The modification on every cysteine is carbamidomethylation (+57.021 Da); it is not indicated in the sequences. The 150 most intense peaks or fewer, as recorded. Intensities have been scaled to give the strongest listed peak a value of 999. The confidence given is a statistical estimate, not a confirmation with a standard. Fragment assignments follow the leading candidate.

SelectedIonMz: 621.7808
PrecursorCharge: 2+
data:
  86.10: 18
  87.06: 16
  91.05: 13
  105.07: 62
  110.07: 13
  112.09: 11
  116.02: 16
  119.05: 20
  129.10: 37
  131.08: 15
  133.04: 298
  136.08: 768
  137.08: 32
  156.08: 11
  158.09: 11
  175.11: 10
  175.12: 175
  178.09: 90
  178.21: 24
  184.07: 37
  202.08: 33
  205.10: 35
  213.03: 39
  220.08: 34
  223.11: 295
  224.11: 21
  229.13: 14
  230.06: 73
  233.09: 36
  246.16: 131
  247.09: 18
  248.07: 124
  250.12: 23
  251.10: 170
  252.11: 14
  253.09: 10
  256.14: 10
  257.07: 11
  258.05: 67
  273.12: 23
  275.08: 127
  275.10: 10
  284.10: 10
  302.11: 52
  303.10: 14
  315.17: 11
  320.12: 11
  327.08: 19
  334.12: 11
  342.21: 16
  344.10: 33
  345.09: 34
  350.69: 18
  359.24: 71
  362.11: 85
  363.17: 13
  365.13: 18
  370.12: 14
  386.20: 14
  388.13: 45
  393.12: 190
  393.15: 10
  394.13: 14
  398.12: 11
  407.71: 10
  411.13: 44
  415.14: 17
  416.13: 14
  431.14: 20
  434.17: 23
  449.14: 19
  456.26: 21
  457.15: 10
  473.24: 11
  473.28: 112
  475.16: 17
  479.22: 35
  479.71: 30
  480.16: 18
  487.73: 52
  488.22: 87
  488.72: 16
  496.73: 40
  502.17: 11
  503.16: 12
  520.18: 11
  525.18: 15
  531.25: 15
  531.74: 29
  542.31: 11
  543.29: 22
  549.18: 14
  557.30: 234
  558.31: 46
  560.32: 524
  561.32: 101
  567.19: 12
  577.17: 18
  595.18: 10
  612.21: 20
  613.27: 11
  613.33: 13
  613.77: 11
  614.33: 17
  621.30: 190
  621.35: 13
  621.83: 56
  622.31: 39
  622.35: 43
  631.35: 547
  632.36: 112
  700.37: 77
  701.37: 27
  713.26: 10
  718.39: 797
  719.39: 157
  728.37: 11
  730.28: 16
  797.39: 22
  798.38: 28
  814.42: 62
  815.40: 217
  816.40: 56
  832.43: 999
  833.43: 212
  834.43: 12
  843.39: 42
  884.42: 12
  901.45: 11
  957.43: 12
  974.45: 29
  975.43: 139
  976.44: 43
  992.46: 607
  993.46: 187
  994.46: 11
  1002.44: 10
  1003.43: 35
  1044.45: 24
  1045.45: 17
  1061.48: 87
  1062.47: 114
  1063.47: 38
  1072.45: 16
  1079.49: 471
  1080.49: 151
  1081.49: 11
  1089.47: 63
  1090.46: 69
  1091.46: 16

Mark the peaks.
86.10 imm L/I; 87.06 imm N; 112.09 imm R-NH3; 133.04 imm C(cam); 136.08 imm Y; 137.08 imm Y isotope; 158.09 y1-NH3; 175.12 y1; 184.07 internal NS-H2O; 202.08 internal NS; 220.08 internal SC-CO; 223.11 a2; 224.11 a2 isotope; 229.13 y2-NH3; 230.06 internal SC-H2O; 233.09 b2-H2O; 246.16 y2; 247.09 internal CN-CO; 248.07 internal SC; 251.10 b2; 252.11 b2 isotope; 273.12 internal NSA; 275.08 internal CN; 315.17 internal SNL; 342.21 y3-NH3; 344.10 internal SCN-H2O; 350.69 y7-H2O++; 359.24 y3; 362.11 internal SCN; 386.20 internal ASNL; 393.12 b3-H2O; 394.13 b3-H2O isotope; 407.71 y8-H2O++; 411.13 b3; 449.14 internal SCNS; 456.26 y4-NH3; 473.28 y4; 487.73 y9-H2O++; 488.22 y9-NH3++; 488.72 y9-NH3++ isotope; 496.73 y9++; 525.18 b4; 531.25 y10-H2O++; 531.74 y10-NH3++; 542.31 y5-H2O; 543.29 y5-NH3; 560.32 y5; 561.32 y5 isotope; 595.18 b5-NH3; 612.21 b5; 613.27 parent-NH3++; 613.77 parent-NH3++ isotope; 614.33 y6-NH3; 631.35 y6; 632.36 y6 isotope; 700.37 y7-H2O; 718.39 y7; 719.39 y7 isotope; 814.42 y8-H2O; 815.40 y8-NH3; 816.40 y8-NH3 isotope; 832.43 y8; 833.43 y8 isotope; 834.43 y8 2nd isotope; 974.45 y9-H2O; 975.43 y9-NH3; 976.44 y9-NH3 isotope; 992.46 y9; 993.46 y9 isotope; 994.46 y9 2nd isotope; 1061.48 y10-H2O; 1062.47 y10-NH3; 1063.47 y10-NH3 isotope; 1079.49 y10; 1080.49 y10 isotope; 1081.49 y10 2nd isotope

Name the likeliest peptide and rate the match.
{"YSCNSASNLAR": "99%"}